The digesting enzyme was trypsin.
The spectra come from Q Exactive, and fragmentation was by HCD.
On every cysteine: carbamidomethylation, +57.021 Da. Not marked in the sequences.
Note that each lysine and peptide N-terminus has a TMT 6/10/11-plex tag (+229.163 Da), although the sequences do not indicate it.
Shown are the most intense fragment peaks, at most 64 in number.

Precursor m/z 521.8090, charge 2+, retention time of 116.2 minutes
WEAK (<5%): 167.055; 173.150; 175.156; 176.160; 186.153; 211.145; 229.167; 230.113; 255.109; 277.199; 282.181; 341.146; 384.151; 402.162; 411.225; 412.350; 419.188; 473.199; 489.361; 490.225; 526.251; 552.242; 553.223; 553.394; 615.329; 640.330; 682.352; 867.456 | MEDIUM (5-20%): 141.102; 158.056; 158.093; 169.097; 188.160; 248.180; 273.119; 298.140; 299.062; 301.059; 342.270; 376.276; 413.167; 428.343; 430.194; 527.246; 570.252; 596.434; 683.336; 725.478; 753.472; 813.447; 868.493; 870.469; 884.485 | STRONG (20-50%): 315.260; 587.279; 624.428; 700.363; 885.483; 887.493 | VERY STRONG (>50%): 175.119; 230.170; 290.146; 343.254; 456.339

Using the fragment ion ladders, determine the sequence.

The precursor appears at m/z 521.8090 with charge 2+; its neutral mass is 1041.603 Da.

y ions read from the C-terminal end; the starting point is water plus a proton (19.018):
y1 175.119: +156.101 = R
y2 290.146: +115.027 = D
y3 419.188: +129.042 = E
y4 490.225: +71.037 = A
y5 587.279: +97.054 = P
y6 700.363: +113.084 = L/I
Remainder from the last y ion to MH+: 342.25 = L/I with the terminal +229.16

b ions, from the N-terminus, starting at a proton (1.007):
b1 343.254: +342.247 = L/I with the terminal +229.16
b2 456.339: +113.085 = L/I
b3 553.394: +97.055 = P
b4 624.428: +71.034 = A
b5 753.472: +129.044 = E
b6 868.493: +115.021 = D
From the end of the b ladder to the whole peptide (MH+, less water): 156.11 = R

Assigned peptide ILPAEDR, theoretical mass 1041.602 Da. The mass differences alone cannot distinguish L from I.

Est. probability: 99%
Explained peaks:
- y1+, 175.12
- tag ion, 230.17
- b2+, 456.34
- b1+, 343.25
- y2+, 290.15
- a1+, 315.26
- y5+, 587.28
- y6+, 700.36
- b4+, 624.43
- y5-NH3+, 570.25
- y1-NH3+, 158.09
- int PAE, 298.14
- int PAED, 413.17
- y2-NH3+, 273.12
- b5+, 753.47
- int PA, 169.10
- b6+, 868.49
- a4+, 596.43
- a2+, 428.34
- a5+, 725.48
- int PA-CO, 141.10
- y6-NH3+, 683.34
- b3+, 553.39
- int LP, 211.15
- y6-H2O+, 682.35
- y3-NH3+, 402.16
- y4+, 490.23
- y3+, 419.19
- y4-NH3+, 473.20
- int LPA, 282.18
- int LPAE, 411.23